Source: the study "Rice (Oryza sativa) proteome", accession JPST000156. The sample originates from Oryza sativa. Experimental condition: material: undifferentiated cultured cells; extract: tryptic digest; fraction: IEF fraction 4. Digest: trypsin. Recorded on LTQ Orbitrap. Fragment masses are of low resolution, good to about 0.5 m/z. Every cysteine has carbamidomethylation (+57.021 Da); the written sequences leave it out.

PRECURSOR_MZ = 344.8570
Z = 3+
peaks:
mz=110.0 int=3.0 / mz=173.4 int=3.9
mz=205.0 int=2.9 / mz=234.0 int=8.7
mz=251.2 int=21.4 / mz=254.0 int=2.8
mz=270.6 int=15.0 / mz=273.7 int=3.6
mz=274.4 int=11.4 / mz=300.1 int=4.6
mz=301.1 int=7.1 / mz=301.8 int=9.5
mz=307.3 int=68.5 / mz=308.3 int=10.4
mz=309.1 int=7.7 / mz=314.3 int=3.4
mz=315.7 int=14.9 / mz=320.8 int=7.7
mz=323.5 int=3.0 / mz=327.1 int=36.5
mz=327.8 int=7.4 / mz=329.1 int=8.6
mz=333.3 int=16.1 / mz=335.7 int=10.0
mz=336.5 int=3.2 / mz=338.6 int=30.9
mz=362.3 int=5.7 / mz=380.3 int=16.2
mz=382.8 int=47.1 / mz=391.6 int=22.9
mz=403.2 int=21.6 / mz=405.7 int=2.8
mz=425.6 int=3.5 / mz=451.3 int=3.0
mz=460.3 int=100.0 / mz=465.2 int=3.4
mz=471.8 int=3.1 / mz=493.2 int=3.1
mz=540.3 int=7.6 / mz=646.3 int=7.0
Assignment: IHEIHEVR, very strong
Molecular formula: C45H73N15O13; Precursor mass error: -2.0 ppm; Intensity explained: 56%; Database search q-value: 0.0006; Precursor neutral mass: 1031.549 Da; Residues the ladder does not order: V7-R8
Annotation: {"110.0": "imm H", "251.2": "b2", "270.6": "y4^2", "274.4": "y2", "315.7": "b5^2", "327.1": "y5^2", "380.3": "b3 or b6^2", "382.8": "y6-H2O^2", "391.6": "y6^2", "403.2": "y3", "460.3": "y7^2", "493.2": "b4", "540.3": "y4"}